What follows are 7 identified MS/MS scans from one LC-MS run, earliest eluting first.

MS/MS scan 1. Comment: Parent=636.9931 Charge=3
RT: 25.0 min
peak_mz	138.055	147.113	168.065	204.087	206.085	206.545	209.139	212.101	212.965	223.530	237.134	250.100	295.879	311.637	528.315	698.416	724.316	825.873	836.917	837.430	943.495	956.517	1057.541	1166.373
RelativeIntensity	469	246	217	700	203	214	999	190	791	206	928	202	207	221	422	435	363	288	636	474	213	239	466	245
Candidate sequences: {"HVTEQEKTEEGLGPNIK": 0.90}
Elemental formula: C81H133N23O30; Error: -0.7 ppm
Annotation: 147.113 -> y(1), 528.315 -> y(5), 698.416 -> y(7), 956.517 -> y(9), 1057.541 -> y(10), 836.917 -> y(15)++, 237.134 -> b(2), 724.316 -> b(6), 209.139 -> a(2), 212.101 -> int. PN

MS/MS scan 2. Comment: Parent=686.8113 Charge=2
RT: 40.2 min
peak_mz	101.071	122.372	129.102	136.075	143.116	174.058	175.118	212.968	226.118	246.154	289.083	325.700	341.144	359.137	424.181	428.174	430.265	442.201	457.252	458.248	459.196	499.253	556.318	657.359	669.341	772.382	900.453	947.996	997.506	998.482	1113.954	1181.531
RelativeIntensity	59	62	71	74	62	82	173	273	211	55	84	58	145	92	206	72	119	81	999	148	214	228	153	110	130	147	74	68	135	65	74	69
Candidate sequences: {"[Acetyl]-MDSPQDTVPQGR": 0.99}
Elemental formula: C55H89N17O22S; Error: -0.6 ppm
Annotation: 175.118 -> y(1), 457.252 -> y(4), 556.318 -> y(5), 657.359 -> y(6), 772.382 -> y(7), 900.453 -> y(8), 997.506 -> y(9), 499.253 -> y(9)++, 174.058 -> b(1), 289.083 -> b(2), 1181.531 -> y(11)-H2O, 226.118 -> int. PQ, 341.144 -> int. PQD, 428.174 -> int. DSPQ, 101.071 -> imm Q

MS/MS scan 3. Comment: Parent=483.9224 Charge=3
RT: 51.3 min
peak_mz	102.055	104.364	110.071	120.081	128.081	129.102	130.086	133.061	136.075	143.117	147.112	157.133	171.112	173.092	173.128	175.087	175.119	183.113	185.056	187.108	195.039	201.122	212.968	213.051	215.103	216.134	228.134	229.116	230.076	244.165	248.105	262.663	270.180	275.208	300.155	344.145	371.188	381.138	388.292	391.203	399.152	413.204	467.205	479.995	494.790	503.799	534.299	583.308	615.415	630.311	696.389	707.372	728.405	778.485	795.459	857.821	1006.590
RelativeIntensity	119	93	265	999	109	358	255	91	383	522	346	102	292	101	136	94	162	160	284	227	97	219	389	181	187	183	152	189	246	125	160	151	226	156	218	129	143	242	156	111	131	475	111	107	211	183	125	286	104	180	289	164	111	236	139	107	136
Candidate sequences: {"DNDVEVYNIIKK": 0.99}
Elemental formula: C64H104N16O22; Error: -4.0 ppm
Annotation: 147.112 -> y(1), 275.208 -> y(2), 388.292 -> y(3), 615.415 -> y(5), 778.485 -> y(6), 1006.590 -> y(8), 503.799 -> y(8)++, 230.076 -> b(2), 129.102 -> y(1)-H2O, 130.086 -> y(1)-NH3, 494.790 -> y(8)-H2O++, 213.051 -> b(2)-NH3, 344.145 -> int. DVE, 102.055 -> imm E, 136.075 -> imm Y

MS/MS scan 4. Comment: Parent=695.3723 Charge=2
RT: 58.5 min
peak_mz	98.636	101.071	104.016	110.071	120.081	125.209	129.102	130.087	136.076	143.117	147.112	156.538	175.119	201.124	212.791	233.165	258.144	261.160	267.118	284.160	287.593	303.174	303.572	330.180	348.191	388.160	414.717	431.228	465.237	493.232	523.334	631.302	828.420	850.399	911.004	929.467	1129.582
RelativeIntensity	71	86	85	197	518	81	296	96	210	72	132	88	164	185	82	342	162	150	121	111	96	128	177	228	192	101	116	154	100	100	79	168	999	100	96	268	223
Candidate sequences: {"LFSLTPAEVEQR": 0.99}
Elemental formula: C62H100N16O20; Error: +0.0 ppm
Annotation: 175.119 -> y(1), 303.174 -> y(2), 828.420 -> y(7), 414.717 -> y(7)++, 929.467 -> y(8), 465.237 -> y(8)++, 1129.582 -> y(10), 261.160 -> b(2), 348.191 -> b(3), 330.180 -> b(3)-H2O, 233.165 -> a(2), 201.124 -> int. SL, 101.071 -> imm Q, 120.081 -> imm F

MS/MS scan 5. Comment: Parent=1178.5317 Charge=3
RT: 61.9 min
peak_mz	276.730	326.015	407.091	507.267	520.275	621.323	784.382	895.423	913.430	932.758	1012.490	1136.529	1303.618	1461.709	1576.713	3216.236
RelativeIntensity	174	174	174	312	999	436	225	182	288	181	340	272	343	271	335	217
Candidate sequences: {"AHIANPSGASTEC[Propionamide]FVTDNADGTYQVEYTPFEK": 0.90}
Elemental formula: C154H225N39O55S; Error: +0.1 ppm
Annotation: 520.275 -> y(4), 621.323 -> y(5), 784.382 -> y(6), 913.430 -> y(7), 1012.490 -> y(8), 1303.618 -> y(10), 1576.713 -> y(13), 507.267 -> b(5), 1136.529 -> b(12), 895.423 -> y(7)-H2O

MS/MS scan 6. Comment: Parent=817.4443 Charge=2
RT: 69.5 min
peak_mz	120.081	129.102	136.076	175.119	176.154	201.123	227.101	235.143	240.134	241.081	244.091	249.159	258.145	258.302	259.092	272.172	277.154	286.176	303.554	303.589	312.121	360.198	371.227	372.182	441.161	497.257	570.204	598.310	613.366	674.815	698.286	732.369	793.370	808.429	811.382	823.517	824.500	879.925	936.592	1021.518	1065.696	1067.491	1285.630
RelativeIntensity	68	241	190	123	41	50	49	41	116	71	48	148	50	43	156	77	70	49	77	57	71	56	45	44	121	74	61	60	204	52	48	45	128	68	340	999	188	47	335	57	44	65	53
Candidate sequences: {"[Gln->pyro-Glu]-QAEEEKLPLPELVR": 0.99}
Elemental formula: C73H120N18O24; Error: +1.1 ppm
Annotation: 175.119 -> y(1), 613.366 -> y(5), 936.592 -> y(8), 312.121 -> b(3), 441.161 -> b(4), 570.204 -> b(5), 811.382 -> b(7), 1021.518 -> b(9), 793.370 -> b(7)-H2O, 227.101 -> int. PE, 240.134 -> int. EK-H2O, 241.081 -> int. EE-H2O, 258.145 -> int. EK, 259.092 -> int. EE, 371.227 -> int. EKL

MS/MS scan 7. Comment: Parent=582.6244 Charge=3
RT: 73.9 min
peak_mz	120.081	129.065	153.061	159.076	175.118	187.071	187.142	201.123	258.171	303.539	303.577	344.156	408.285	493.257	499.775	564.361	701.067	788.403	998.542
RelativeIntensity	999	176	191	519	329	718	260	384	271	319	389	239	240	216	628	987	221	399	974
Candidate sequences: {"DAASNAAFPILDHFTR": 0.90}
Elemental formula: C78H116N22O24; Error: -1.1 ppm
Annotation: 175.118 -> y(1), 788.403 -> y(6), 998.542 -> y(8), 499.775 -> y(8)++, 187.071 -> b(2), 159.076 -> a(2), 344.156 -> int. AASN, 120.081 -> imm F

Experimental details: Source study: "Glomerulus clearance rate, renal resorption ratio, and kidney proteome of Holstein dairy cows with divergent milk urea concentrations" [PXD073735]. The sample was prepared from Bos taurus. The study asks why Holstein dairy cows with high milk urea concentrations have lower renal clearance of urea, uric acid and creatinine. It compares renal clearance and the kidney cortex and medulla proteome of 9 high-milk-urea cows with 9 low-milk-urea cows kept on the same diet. Protein digestion was performed with trypsin. MS used: Q Exactive HF.